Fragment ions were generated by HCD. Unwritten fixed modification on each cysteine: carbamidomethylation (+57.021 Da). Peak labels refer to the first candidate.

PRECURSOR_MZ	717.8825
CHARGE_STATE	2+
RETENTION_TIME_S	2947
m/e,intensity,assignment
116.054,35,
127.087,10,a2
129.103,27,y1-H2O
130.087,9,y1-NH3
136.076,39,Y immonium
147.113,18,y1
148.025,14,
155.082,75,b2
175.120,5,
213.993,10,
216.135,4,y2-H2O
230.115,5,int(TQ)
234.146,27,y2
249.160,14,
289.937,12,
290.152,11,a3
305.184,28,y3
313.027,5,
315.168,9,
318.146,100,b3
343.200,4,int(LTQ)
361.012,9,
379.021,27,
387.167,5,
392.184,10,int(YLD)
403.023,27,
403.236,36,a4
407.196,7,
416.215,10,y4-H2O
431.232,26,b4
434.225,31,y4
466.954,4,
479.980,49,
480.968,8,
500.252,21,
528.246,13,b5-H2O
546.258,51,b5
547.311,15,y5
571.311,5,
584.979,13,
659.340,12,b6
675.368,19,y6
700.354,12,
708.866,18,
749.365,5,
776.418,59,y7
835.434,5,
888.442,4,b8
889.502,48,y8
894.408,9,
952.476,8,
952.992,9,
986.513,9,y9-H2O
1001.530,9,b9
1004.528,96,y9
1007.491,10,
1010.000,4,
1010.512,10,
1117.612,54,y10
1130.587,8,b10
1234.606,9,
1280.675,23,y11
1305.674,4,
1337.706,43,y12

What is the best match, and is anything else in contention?
PGYLDLTQIEASK (99%)

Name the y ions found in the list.
y1, y2, y3, y4, y5, y6, y7, y8, y9, y10, y11 and y12.

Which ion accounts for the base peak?
You are looking at b3 at m/z 318.146, which corresponds to the first 3 residues (PGY), charge 1+.

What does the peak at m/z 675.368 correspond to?
The peak at m/z 675.368 is the ion y6, which here means the last 6 residues (QIEASK), charge 1+.